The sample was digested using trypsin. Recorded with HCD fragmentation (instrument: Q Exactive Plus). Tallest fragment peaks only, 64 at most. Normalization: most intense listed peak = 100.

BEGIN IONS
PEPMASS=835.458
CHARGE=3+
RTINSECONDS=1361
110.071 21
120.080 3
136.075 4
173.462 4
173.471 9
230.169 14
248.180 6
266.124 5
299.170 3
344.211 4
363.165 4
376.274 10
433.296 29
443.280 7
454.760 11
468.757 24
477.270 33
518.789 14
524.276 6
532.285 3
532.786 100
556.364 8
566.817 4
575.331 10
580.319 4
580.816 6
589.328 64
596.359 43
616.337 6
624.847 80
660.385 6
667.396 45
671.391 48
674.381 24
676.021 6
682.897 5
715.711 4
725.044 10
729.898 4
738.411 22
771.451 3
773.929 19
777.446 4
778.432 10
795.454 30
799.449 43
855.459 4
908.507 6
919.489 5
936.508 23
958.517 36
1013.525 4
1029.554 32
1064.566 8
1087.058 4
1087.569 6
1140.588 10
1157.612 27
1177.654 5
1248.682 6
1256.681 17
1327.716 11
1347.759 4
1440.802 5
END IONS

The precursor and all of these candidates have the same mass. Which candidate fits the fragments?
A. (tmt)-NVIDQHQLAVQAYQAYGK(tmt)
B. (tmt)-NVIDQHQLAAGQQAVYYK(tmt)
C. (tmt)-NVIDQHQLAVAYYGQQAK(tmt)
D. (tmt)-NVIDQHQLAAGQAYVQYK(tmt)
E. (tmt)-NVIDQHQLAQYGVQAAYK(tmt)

Option A: (tmt)-NVIDQHQLAVQAYQAYGK(tmt).

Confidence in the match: 99%
Ions assigned:
H immonium: 110.071
Y immonium: 136.075
cleaved tag: 230.169
internal QH: 266.124
internal AVQ: 299.170
b1: 344.211
internal QAY: 363.165
y1: 376.274
y2: 433.296
b2: 443.280
b6 2+: 468.757
b7-NH3 2+: 524.276
b7 2+: 532.786
b3: 556.364
b8-H2O 2+: 580.319
b8-NH3 2+: 580.816
b8 2+: 589.328
y3: 596.359
b9-NH3 2+: 616.337
b9 2+: 624.847
y4: 667.396
b4: 671.391
b10 2+: 674.381
b11-NH3 2+: 729.898
b11 2+: 738.411
a5: 771.451
b12 2+: 773.929
y5-NH3: 778.432
y5: 795.454
b5: 799.449
b13 2+: 855.459
a6: 908.507
b14 2+: 919.489
b6: 936.508
y6: 958.517
y7: 1029.554
b7: 1064.566
y8-NH3: 1140.588
y8: 1157.612
b8: 1177.654
b9: 1248.682
y9: 1256.681
y10: 1327.716
b10: 1347.759
y11: 1440.802